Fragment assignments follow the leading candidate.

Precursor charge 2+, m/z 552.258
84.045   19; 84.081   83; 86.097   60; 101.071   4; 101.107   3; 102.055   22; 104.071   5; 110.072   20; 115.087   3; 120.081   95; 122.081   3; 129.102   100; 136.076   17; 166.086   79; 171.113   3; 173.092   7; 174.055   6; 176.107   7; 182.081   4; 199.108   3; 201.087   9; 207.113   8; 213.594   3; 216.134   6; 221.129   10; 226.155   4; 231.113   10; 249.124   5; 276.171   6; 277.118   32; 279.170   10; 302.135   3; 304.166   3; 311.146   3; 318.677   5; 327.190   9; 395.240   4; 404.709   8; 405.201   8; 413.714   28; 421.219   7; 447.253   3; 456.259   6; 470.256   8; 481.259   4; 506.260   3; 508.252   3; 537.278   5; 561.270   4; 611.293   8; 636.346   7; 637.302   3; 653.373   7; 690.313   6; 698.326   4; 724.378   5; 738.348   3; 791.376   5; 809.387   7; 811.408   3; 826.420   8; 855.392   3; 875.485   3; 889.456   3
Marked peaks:
y(1): 166.09
y(7): 855.39
b(2): 249.12
b(4): 506.26
b(5): 637.30
b(6): 738.35
b(7): 809.39
b(7)^2: 405.20
y(2)-H2O: 277.12
b(2)-H2O: 231.11
b(7)-H2O: 791.38
a(2): 221.13
int(TAE): 302.14
E-H2O immonium: 84.05
K-NH3 immonium: 84.08
K immonium: 101.11
E immonium: 102.06
F immonium: 120.08
Candidates:
1. FTKEMTAEF, 99%
PTMs: none; Chemical formula: C50H74N10O16S; Theoretical neutral mass: 1102.5005 Da; Share of listed intensity explained: 47%; Cleavages seen: 6 of 8; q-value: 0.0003; Protein's organism: Homo sapiens; Precursor neutral mass: 1102.501 Da

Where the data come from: The study's record names Homo sapiens and Human immunodeficiency virus 1. Recorded for this sample: strain: CD4.221-C*12:02; material: B lymphoblastoid cells; treatment: HIV-1 NL4-3 PolV472A infection; genotype: virus Pol V472A mutant; time: 3 days post infection; extract: HLA class I peptides (W6/32 immunoprecipitation); fraction: even fraction pool. Peptides analyzed as is, no protease digest. Spectra from Q Exactive HF.